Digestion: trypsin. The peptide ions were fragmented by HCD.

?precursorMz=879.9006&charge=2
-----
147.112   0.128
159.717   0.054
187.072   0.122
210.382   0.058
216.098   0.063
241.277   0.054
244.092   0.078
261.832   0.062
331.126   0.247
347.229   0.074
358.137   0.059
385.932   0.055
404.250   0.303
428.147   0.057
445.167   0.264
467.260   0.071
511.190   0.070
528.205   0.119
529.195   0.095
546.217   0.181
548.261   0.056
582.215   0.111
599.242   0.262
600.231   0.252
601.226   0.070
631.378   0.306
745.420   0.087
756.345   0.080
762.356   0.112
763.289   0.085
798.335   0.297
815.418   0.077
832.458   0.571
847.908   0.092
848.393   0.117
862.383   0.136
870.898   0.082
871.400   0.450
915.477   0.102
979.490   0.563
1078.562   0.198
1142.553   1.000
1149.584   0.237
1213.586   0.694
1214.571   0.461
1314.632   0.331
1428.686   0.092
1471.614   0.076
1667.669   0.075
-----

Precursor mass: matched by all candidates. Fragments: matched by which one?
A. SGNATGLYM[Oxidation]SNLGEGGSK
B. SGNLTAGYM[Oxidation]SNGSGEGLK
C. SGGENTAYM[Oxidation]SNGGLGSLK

C

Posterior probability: 0.99
Fragment annotation: 147.112 -> y1, 347.229 -> y3, 404.250 -> y4, 631.378 -> y7, 745.420 -> y8, 832.458 -> y9, 979.490 -> y10, 1142.553 -> y11, 1213.586 -> y12, 1314.632 -> y13, 1428.686 -> y14, 331.126 -> b4, 445.167 -> b5, 546.217 -> b6, 815.418 -> y9-NH3, 1149.584 -> y12-CH4SO, 428.147 -> b5-NH3, 528.205 -> b6-H2O, 529.195 -> b6-NH3, 599.242 -> b7-H2O, 600.231 -> b7-NH3, 763.289 -> b8-NH3, 847.908 -> precursor-CH4SO^2, 870.898 -> precursor-H2O^2, 871.400 -> precursor-NH3^2, 187.072 -> internal GE, 216.098 -> internal NT, 244.092 -> internal EN, 358.137 -> internal GGEN